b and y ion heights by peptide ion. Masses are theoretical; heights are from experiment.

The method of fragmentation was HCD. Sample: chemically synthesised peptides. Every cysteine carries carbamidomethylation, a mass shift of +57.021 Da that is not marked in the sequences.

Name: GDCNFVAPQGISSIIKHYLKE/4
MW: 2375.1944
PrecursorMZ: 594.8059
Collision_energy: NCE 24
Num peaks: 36
148.060 9 y1
173.056 18 b2
276.155 20 y2
333.086 21 b3
345.184 12 y5 2+
389.239 3 y3
444.262 3 y11 3+
447.129 14 b4
463.270 8 y12 3+
505.956 8 y13 3+
538.307 999 y14 3+
552.303 23 y4
561.986 209 y15 3+
565.832 7 y9 2+
594.198 159 b5
595.009 15 y16 3+
609.348 48 y10 2+
644.031 9 y17 3+
665.890 20 y11 2+
682.046 4 y18 3+
689.362 12 y5
693.266 123 b6
694.401 237 y12 2+
735.389 17 y19 3+
758.430 68 y13 2+
764.303 113 b7
806.956 564 y14 2+
817.457 8 y6
842.475 149 y15 2+
861.356 5 b8
892.009 26 y16 2+
930.541 7 y7
965.543 3 y17 2+
1046.436 4 b10
1130.657 4 y9
1217.689 5 y10

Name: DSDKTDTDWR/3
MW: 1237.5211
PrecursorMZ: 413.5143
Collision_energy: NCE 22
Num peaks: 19
175.119 162 y1
203.066 268 b2
238.616 70 y3 2+
274.122 37 b5 2+
289.140 70 y4 2+
331.635 56 b6 2+
361.198 999 y2
382.159 135 b7 2+
397.177 72 y6 2+
461.225 159 y7 2+
476.225 508 y3
518.738 957 y8 2+
547.236 90 b5
562.254 498 y9 2+
577.273 246 y4
662.263 102 b6
692.300 101 y5
763.310 34 b7
793.348 220 y6

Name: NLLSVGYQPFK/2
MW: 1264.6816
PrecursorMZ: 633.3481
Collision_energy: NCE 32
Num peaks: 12
147.113 74 y1
228.134 676 b2
294.181 80 y2
341.218 409 b3
391.234 925 y3
428.250 53 b4
519.293 66 y4
682.356 68 y5
739.377 525 y6
838.446 327 y7
925.478 999 y8
1038.562 731 y9

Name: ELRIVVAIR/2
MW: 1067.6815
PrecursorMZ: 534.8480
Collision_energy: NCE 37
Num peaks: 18
175.119 685 y1
243.134 24 b2
288.203 48 y2
306.197 11 b5 2+
355.732 14 b6 2+
359.240 130 y3
391.250 13 b7 2+
399.235 113 b3
413.785 62 y7 2+
458.309 221 y4
470.327 999 y8 2+
512.319 36 b4
557.377 418 y5
611.388 105 b5
670.461 413 y6
710.456 170 b6
781.493 458 b7
894.577 127 b8

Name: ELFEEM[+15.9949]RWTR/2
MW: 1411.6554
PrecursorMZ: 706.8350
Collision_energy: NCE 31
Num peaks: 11
175.119 999 y1
243.134 655 b2
276.167 216 y2
383.195 295 y5 2+
390.202 81 b3
447.716 281 y6 2+
462.246 414 y3
519.245 71 b4
585.772 78 y8 2+
642.314 540 y9 2+
1238.551 63 b9

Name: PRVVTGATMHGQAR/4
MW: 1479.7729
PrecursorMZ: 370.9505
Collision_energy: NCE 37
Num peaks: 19
127.584 23 b2 2+
175.119 352 y1
177.118 27 b3 2+
246.156 78 y2
254.161 999 b2
284.651 412 y5 2+
350.171 48 y6 2+
353.230 332 b3
374.215 51 y3
400.695 59 y7 2+
431.236 660 y4
452.298 150 b4
464.725 20 y9 2+
568.295 525 y5
610.367 50 b6
699.336 172 y6
800.383 74 y7
871.420 19 y8
928.442 18 y9

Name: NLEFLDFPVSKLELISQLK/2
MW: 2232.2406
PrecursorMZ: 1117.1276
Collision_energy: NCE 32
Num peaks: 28
147.113 37 y1
228.134 963 b2
260.197 125 y2
357.177 759 b3
475.287 319 y4
504.245 339 b4
588.372 74 y5
617.329 77 b5
677.919 150 y12 2+
701.456 135 y6
732.356 132 b6
751.453 133 y13 2+
766.903 44 b13 2+
808.967 123 y14 2+
830.498 113 y7
879.425 46 b7
939.043 189 y16 2+
943.582 73 y8
1003.564 141 y17 2+
1071.677 50 y9
1158.709 290 y10
1257.778 147 y11
1354.830 999 y12
1501.899 350 y13
1616.926 371 y14
1645.884 53 b14
1730.010 157 y15
1877.078 61 y16

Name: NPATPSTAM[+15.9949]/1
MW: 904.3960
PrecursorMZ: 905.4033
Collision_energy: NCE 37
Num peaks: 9
166.053 756 y1
212.103 999 b2
237.090 422 y2
283.140 545 b3
338.138 212 y3
384.188 221 b4
425.170 111 y4
522.223 837 y5
623.271 59 y6

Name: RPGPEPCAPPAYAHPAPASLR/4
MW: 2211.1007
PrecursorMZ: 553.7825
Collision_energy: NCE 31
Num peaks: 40
175.119 28 y1
204.621 6 b4 2+
254.161 163 b2
269.143 14 b5 2+
272.166 47 y5 2+
288.203 4 y2
311.183 28 b3
317.669 30 b6 2+
356.211 52 y7 2+
397.684 74 b7 2+
408.235 11 b4
417.560 32 y12 3+
424.741 29 y8 2+
433.203 100 b8 2+
446.272 5 y4
449.910 243 y13 3+
460.259 11 y9 2+
481.729 24 b9 2+
530.256 3 b10 2+
537.278 380 b5
541.791 30 y10 2+
543.325 187 y5
559.284 71 y16 3+
577.309 46 y11 2+
614.362 25 y6
625.836 394 y12 2+
634.331 28 b6
674.362 999 y13 2+
709.881 105 y14 2+
711.415 360 y7
789.896 16 y15 2+
794.361 97 b7
838.422 74 y16 2+
848.474 77 y8
865.398 202 b8
919.511 36 y9
1082.574 14 y10
1153.611 16 y11
1250.664 24 y12
1347.717 5 y13

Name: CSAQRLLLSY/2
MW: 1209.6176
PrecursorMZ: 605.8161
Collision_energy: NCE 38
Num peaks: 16
182.081 999 y1
248.070 166 b2
269.113 699 y2
302.137 394 b5 2+
319.107 41 b3
358.679 263 b6 2+
415.221 45 b7 2+
603.267 370 b5
716.351 525 b6
764.466 95 y6
829.435 862 b7
892.525 114 y7
942.519 403 b8
963.562 314 y8
1029.551 65 b9
1050.594 172 y9

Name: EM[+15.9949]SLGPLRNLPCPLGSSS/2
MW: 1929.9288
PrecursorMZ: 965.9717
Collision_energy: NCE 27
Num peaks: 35
193.082 42 y2
277.085 80 b2
280.114 10 y3
337.135 41 y4
364.117 72 b3
477.201 44 b4
534.223 33 b5
547.272 999 y6
564.298 10 b10 2+
612.824 25 b11 2+
692.839 141 b12 2+
707.303 79 y7
727.875 36 y14 2+
741.366 80 b13 2+
744.360 29 b7
784.417 98 y15 2+
797.908 337 b14 2+
804.356 813 y8
826.418 190 b15 2+
827.933 66 y16 2+
869.934 140 b16 2+
900.461 60 b8
901.450 28 y17 2+
913.450 61 b17 2+
917.440 81 y9
1014.504 66 b9
1031.483 33 y10
1127.588 745 b10
1187.584 105 y11
1224.641 44 b11
1384.671 411 b12
1397.721 117 y13
1454.742 177 y14
1567.826 30 y15
1594.808 30 b14

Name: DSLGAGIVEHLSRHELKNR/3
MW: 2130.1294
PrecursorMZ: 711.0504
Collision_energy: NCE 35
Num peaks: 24
175.119 209 y1
203.066 242 b2
289.162 28 y2
316.150 41 b3
373.172 135 b4
398.725 8 y6 2+
417.257 22 y3
444.209 28 b5
476.775 9 y7 2+
501.230 39 b6
520.291 51 y8 2+
530.341 97 y4
576.833 72 y9 2+
614.314 10 b7
645.363 293 y10 2+
659.383 31 y5
709.884 193 y11 2+
759.418 481 y12 2+
796.442 68 y6
815.960 130 y13 2+
844.471 639 y14 2+
879.990 307 y15 2+
908.500 999 y16 2+
965.042 105 y17 2+